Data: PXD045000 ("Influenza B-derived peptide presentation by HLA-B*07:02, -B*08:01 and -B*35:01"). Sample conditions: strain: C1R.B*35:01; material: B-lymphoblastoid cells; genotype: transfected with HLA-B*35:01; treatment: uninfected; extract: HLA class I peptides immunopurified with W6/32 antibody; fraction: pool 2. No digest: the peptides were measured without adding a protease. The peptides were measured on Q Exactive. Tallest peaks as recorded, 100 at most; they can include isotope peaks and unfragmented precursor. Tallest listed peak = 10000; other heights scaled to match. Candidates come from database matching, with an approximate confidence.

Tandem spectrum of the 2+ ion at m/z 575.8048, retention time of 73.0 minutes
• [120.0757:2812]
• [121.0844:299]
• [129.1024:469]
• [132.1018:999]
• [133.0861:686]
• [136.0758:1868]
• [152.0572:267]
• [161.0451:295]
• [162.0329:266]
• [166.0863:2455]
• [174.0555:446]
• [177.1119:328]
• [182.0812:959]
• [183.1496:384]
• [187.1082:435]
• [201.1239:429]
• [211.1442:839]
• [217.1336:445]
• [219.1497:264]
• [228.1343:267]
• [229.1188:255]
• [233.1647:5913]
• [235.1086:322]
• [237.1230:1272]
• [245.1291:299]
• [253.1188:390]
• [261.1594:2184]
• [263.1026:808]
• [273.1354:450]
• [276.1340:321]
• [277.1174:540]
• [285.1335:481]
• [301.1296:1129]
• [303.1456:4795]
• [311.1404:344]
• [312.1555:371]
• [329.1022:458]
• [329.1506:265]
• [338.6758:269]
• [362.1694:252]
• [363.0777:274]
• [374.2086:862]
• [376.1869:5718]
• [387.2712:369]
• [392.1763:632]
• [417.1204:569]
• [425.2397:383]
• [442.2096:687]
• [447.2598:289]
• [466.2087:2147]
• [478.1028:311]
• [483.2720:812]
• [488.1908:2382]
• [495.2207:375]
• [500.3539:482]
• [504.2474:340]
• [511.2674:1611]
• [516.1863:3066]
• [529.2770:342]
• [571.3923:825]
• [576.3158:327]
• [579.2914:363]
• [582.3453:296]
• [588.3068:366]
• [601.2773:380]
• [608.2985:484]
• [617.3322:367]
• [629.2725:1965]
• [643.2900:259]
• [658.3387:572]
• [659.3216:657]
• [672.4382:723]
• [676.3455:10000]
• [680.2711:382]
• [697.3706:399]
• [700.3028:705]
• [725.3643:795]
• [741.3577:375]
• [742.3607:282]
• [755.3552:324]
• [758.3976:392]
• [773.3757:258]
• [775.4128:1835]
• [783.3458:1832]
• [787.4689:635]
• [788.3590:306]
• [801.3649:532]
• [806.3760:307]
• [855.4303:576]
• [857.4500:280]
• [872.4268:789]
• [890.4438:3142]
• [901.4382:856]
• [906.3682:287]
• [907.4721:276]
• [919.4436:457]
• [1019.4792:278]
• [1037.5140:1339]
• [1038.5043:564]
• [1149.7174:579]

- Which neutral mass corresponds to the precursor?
  It comes to 1149.595 Da, via (m/z − 1.00728) × 2.

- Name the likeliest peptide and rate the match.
  IFDVPLYHF
Confidence: confident

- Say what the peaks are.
  166.0863 -> y1 +F, 303.1456 -> y2 +H, 466.2087 -> y3 +Y, 579.2914 -> y4 +L, 676.3455 -> y5 +P, 338.6758 -> y5++, 775.4128 -> y6 +V, 890.4438 -> y7 +D, 1037.5140 -> y8 +F, 261.1594 -> b2 +IF, 376.1869 -> b3 +D, 285.1335 -> y2-H2O, 872.4268 -> y7-H2O, 233.1647 -> a2, 183.1496 -> internal PL-CO, 211.1442 -> internal PL, 235.1086 -> internal FD-CO, 263.1026 -> internal FD, 273.1354 -> internal YH-CO, 301.1296 -> internal YH, 312.1555 -> internal DVP, 362.1694 -> internal FDV, 374.2086 -> internal PLY, 425.2397 -> internal DVPL, 511.2674 -> internal PLYH, 136.0758 -> Imm-Y

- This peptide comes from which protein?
  Retinoblastoma-like protein 2 (RBL2, Q08999), residues 556 to 564.

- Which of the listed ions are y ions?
  y1, y2, y3, y4, y5, y6, y7 and y8.

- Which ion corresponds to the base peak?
  You are looking at y5 at m/z 676.3455, which corresponds to the last 5 residues (PLYHF), charge 1+.